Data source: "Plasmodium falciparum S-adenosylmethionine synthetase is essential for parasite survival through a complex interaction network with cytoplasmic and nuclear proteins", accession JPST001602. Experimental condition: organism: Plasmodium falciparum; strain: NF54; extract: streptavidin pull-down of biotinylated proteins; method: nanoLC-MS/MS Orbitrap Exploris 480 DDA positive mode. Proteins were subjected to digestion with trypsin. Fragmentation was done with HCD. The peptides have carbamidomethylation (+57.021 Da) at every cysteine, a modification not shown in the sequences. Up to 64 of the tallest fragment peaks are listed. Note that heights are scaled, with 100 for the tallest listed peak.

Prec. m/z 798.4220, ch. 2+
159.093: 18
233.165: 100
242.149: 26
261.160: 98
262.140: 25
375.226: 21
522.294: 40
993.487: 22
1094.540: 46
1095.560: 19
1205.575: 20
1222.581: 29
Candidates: {"IFLQTDNEIFIDK": 0.99}
PTMs: none
Calculated mass: 1594.8243 Da
Precursor mass error: +3.2 ppm
Explained intensity: 92%
Backbone bonds with an ion: 7 of 12
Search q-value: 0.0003
Precursor neutral mass: 1594.829 Da
Explained peaks: 233.165 [a2], 242.149 [int LQ], 261.160 [b2], 262.140 [y2], 375.226 [y3], 522.294 [y4], 993.487 [y8], 1094.540 [y9], 1205.575 [y10-NH3], 1222.581 [y10]